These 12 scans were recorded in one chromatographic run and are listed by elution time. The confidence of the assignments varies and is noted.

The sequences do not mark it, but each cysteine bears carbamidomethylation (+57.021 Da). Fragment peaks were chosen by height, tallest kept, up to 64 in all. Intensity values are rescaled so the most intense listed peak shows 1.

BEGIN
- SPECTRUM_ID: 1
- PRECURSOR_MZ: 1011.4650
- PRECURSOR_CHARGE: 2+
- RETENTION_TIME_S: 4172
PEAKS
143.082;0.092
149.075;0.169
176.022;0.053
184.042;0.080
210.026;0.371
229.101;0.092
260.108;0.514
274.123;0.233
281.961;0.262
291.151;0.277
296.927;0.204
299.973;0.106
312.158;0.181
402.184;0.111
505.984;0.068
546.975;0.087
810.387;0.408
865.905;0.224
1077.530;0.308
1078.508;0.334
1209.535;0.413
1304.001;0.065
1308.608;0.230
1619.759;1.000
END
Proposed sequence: AAMQPDVVMTEDEKEAEK with an M+1 precursor (probable)
Annotated peaks: b2 (143.082); int(MQ) (260.108); b3 (274.123); int(PDV) (312.158); b4 (402.184); y14 2+ (810.387); y15-NH3 2+ (865.905); y9 (1078.508); y10 (1209.535); y11 (1308.608); y14 (1619.759)

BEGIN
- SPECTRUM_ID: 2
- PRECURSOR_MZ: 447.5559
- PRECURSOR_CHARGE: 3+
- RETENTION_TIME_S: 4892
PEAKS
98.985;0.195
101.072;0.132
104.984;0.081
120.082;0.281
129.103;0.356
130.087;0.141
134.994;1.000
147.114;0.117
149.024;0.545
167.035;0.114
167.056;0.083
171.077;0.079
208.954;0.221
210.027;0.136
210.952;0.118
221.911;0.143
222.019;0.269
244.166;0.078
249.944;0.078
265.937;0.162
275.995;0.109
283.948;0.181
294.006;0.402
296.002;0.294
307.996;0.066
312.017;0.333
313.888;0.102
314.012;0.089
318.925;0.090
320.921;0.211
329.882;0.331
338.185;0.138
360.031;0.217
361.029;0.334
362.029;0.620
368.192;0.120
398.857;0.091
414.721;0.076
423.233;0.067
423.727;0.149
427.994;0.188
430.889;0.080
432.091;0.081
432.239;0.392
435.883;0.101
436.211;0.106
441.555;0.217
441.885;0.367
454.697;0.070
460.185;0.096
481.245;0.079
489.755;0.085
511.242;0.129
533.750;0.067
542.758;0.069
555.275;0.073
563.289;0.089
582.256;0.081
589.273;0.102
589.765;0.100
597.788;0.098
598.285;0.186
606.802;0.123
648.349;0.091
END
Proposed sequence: unassigned

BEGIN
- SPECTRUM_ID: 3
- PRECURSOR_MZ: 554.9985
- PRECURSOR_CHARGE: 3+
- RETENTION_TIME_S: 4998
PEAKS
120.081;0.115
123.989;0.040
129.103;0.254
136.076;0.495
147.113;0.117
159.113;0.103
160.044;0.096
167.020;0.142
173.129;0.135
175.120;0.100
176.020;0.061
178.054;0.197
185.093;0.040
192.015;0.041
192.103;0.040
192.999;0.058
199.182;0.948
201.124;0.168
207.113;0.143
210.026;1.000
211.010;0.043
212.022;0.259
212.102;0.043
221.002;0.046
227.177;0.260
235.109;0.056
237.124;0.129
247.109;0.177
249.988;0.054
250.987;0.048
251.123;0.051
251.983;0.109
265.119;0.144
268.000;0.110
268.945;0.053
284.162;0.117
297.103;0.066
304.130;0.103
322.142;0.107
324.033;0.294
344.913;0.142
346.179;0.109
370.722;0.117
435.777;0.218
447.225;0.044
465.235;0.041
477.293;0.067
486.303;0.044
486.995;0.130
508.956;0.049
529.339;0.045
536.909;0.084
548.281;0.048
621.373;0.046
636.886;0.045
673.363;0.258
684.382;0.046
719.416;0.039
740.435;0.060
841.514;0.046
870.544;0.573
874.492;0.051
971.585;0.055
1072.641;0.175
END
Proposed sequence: LIYTVTTPVSQIAKK with an M+1 precursor (likely)
Annotated peaks: y1-H2O (129.103); Y immonium (136.076); y1 (147.113); a2 (199.182); b2 (227.177); int(PVS) (284.162); y8 2+ (435.777); int(YTVT) (465.235); y9-H2O 2+ (477.293); y9 2+ (486.303); y12 2+ (636.886); y8 (870.544); y9 (971.585); y10 (1072.641)

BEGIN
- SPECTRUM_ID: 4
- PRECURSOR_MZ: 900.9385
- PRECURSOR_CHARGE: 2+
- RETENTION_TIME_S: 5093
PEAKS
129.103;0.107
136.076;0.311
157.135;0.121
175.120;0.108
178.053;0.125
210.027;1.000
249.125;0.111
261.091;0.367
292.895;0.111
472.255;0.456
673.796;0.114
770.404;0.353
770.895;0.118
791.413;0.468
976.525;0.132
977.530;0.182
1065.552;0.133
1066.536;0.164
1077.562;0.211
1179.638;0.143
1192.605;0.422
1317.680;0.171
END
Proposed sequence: MEFTVDTGKGYVPAER with an M+1 precursor (probable)
Annotated peaks: Y immonium (136.076); y1 (175.120); int(FT) (249.125); b2 (261.091); y4 (472.255); y14 2+ (770.404); y7 (791.413); y9 (976.525); y9 isotope (977.530); y10 (1077.562); y11 (1192.605)

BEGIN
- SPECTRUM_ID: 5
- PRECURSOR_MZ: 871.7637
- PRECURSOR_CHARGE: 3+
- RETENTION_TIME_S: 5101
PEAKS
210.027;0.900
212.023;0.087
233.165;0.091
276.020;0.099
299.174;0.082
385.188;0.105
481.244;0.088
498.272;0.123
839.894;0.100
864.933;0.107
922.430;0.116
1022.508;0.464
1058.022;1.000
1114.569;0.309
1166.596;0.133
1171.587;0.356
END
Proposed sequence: AAQNLATVDDRLTGSTTNFSATTEK with an M+1 precursor (probable)
Annotated peaks: int(NLA) (299.174); b4 (385.188); b5-NH3 (481.244); b5 (498.272); y16 2+ (864.933); y19 2+ (1022.508); y20 2+ (1058.022); y21 2+ (1114.569); y22 2+ (1171.587)

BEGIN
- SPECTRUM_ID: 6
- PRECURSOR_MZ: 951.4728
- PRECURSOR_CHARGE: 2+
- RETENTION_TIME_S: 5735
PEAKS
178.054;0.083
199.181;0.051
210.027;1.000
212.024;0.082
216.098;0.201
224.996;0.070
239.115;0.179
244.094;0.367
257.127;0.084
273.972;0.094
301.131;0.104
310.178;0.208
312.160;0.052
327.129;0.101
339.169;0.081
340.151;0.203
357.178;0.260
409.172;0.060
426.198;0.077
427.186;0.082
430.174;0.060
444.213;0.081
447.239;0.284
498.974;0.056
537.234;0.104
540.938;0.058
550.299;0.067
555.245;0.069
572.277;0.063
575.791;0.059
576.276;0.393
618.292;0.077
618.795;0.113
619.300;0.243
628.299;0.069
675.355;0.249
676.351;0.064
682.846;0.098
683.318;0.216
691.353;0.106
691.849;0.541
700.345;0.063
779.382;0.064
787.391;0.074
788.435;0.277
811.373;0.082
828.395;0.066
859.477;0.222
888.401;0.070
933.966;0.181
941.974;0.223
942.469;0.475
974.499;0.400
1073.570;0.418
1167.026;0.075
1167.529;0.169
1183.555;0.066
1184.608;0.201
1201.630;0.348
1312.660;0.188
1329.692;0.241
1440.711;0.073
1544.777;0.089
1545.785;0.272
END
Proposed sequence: QDLSQQQVDALVEHYK with an M+1 precursor (confident)
Annotated peaks: a2 (216.098); b2 (244.094); int(QQ) (257.127); int(HY) (301.131); y2 (310.178); b3-H2O (339.169); b3-NH3 (340.151); b3 (357.178); b4-H2O (426.198); b4-NH3 (427.186); int(EHY) (430.174); b4 (444.213); y3 (447.239); b5-NH3 (555.245); b5 (572.277); y4 (576.276); y5 (675.355); b14-H2O 2+ (787.391); y6 (788.435); b7-NH3 (811.373); b7 (828.395); y7 (859.477); precursor-H2O 2+ (941.974); precursor-NH3 2+ (942.469); y8 (974.499); y9 (1073.570); y10-NH3 (1184.608); y10 (1201.630); y11-NH3 (1312.660); y11 (1329.692); y12-NH3 (1440.711); y13 (1544.777); y13 isotope (1545.785)

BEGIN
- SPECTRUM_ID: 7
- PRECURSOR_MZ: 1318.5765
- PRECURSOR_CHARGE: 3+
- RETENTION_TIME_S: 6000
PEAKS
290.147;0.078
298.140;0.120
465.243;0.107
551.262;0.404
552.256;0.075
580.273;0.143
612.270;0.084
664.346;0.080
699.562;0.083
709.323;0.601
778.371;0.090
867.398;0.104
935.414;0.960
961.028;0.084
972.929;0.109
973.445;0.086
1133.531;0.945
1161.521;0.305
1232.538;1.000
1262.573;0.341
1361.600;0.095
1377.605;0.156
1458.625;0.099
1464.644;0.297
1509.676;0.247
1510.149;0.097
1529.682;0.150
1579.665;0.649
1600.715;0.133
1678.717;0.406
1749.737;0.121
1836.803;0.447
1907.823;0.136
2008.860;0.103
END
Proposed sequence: HVEVDEPEPEAPEAADQTTASAVDSDEPEENINFDR with an M+1 precursor (confident)
Annotated peaks: y2 (290.147); int(PEA) (298.140); b4 (465.243); y4 (551.262); b5 (580.273); y5 (664.346); b6 (709.323); y6 (778.371); b8 (935.414); b18 2+ (972.929); y9 (1133.531); b10 (1161.521); b11 (1232.538); y10 (1262.573); y11 (1377.605); b13 (1458.625); y12 (1464.644); y28 2+ (1509.676); b14 (1529.682); y13 (1579.665); b15 (1600.715); y14 (1678.717); y15 (1749.737); y16 (1836.803); y17 (1907.823); y18 (2008.860)

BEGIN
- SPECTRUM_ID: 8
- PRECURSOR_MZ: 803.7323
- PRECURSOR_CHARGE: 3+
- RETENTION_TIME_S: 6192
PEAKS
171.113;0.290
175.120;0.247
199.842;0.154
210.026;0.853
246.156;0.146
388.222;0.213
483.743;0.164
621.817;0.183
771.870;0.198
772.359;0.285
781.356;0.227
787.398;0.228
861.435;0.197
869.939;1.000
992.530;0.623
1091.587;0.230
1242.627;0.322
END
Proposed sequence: VAAGEELPVGQDGIGLDGHAFEAR with an M+1 precursor (probable)
Annotated peaks: b2 (171.113); y1 (175.120); y2 (246.156); y12 2+ (621.817); y15 2+ (771.870); y7 (787.398); y17 2+ (869.939); y12 (1242.627)

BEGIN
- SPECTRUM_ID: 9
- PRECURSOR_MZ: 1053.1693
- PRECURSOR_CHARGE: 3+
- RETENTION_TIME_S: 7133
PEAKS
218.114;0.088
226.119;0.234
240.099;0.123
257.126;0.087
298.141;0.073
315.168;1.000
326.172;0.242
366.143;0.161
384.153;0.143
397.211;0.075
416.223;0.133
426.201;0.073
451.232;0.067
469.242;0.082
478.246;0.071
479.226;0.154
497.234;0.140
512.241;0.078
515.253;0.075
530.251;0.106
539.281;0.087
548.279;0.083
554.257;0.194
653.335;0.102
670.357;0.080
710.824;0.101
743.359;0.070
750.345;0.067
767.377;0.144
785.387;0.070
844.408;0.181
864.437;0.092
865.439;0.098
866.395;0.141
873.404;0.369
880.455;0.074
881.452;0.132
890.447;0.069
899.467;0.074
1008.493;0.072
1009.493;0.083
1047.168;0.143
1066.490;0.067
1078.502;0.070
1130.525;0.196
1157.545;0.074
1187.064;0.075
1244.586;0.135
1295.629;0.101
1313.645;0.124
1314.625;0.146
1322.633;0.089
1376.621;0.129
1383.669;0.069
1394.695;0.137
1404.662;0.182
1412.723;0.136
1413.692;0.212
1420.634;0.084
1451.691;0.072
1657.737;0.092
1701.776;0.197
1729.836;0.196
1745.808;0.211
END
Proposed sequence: QQGSLGVDIGASAEVPVEPALDAAPTTETPQA and a potassium ion in place of a proton (+37.956 Da), position not fixed by the fragments (possible)
Annotated peaks: y2 (218.114); int(PQ) (226.119); b2-NH3 (240.099); b2 (257.126); y3-NH3 (298.141); y3 (315.168); int(EVP) (326.172); b4-NH3 (384.153); int(AEVP) (397.211); b5-NH3 (497.234); int(PTTET) (530.251); b6-NH3 (554.257); b7-NH3 (653.335); b7 (670.357); b8-H2O (767.377); b8 (785.387); y8 (844.408); b9-H2O (880.455); b9-NH3 (881.452); b11-NH3 (1009.493); precursor-H2O 3+ (1047.168); b14-H2O (1295.629); b14 (1313.645); b15-H2O (1394.695); b15 (1412.723); y14 (1420.634); y17 (1745.808)

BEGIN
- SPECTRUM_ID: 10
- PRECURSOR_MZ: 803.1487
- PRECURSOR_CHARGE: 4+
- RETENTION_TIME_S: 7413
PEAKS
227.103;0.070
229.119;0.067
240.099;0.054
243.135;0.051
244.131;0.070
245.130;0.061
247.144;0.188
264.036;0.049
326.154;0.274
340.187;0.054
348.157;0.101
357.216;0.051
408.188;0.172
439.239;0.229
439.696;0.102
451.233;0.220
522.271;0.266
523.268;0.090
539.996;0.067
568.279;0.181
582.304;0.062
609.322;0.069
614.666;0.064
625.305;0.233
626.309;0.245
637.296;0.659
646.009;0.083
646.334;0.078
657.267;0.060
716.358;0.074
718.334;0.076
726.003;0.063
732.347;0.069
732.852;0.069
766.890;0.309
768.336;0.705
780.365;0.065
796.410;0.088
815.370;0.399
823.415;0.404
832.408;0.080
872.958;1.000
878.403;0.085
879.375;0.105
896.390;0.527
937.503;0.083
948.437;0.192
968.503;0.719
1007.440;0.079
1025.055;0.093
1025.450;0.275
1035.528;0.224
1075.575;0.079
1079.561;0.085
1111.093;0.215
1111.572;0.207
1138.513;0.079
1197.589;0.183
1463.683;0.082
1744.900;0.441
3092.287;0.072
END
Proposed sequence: VFVTPHAAATSDPTHLVPPMLEQMDAFER with an M+2 precursor (probable)
Annotated peaks: int(LE) (243.135); int(AAT) (244.131); int(ML) (245.130); b2 (247.144); int(PPM) (326.154); int(AFE) (348.157); int(PPML) (439.239); y7-H2O 2+ (439.696); y3 (451.233); y4 (522.271); int(PPMLE) (568.279); b17 3+ (582.304); b18 3+ (614.666); y5 (637.296); y12 2+ (732.347); y12 2+ isotope (732.852); b15 2+ (766.890); y6 (768.336); b16 2+ (823.415); b17 2+ (872.958); y7-NH3 (879.375); y7 (896.390); y8-H2O (1007.440); y8 (1025.450); b20 2+ (1035.528); y9 (1138.513); b12 (1197.589); y12 (1463.683); b17 (1744.900)

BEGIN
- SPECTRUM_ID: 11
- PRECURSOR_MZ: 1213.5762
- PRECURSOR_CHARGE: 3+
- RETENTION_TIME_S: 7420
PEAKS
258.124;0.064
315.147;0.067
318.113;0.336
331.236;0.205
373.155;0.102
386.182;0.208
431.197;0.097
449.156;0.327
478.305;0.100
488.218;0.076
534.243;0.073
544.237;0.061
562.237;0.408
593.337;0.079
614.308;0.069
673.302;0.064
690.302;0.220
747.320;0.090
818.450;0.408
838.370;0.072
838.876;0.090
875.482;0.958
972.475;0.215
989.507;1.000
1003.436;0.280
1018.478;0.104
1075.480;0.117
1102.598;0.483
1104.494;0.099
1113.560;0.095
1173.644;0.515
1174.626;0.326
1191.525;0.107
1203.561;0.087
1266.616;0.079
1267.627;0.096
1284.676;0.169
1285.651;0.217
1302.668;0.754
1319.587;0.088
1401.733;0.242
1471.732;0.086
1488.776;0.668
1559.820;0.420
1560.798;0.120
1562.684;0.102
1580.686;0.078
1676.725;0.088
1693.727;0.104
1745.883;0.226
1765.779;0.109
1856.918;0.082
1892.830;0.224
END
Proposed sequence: AMDMIQGQQTSGACTIAQWASVEALNGPQDFIAK with an M+1 precursor (confident)
Annotated peaks: int(WA) (258.124); int(QW) (315.147); b3 (318.113); y3 (331.236); int(AQW) (386.182); b4 (449.156); y4 (478.305); int(DMIQ) (488.218); a5 (534.243); b5 (562.237); y5 (593.337); b6 (690.302); b7 (747.320); y7 (818.450); y9-NH3 (972.475); y9 (989.507); b9 (1003.436); y10 (1102.598); b10 (1104.494); y11 (1173.644); b11 (1191.525); y24 2+ (1267.627); y12-H2O (1284.676); y12-NH3 (1285.651); y12 (1302.668); b13 (1319.587); y13 (1401.733); y14-NH3 (1471.732); y14 (1488.776); y15 (1559.820); b16-NH3 (1676.725); b16 (1693.727); y16 (1745.883); y17-NH3 (1856.918); b18 (1892.830)

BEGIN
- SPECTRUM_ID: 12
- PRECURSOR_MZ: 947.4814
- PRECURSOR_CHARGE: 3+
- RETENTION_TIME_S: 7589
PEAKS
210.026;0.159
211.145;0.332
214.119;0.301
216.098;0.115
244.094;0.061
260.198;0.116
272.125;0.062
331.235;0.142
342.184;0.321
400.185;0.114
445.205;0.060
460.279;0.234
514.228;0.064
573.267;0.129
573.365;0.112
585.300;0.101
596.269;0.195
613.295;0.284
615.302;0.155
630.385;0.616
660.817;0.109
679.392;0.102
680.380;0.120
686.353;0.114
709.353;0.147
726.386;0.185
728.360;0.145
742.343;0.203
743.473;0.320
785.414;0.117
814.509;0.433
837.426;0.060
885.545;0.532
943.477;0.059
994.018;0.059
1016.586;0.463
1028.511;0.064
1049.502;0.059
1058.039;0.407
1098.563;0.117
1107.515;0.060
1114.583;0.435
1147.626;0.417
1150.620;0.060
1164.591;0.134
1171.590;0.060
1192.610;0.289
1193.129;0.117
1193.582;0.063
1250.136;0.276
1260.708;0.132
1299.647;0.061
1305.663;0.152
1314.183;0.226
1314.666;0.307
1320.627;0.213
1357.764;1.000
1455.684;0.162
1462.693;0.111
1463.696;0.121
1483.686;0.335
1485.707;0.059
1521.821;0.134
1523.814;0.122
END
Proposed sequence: no peptide assigned

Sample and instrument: The protein sample was treated with trypsin for digestion. Acquired on Q Exactive.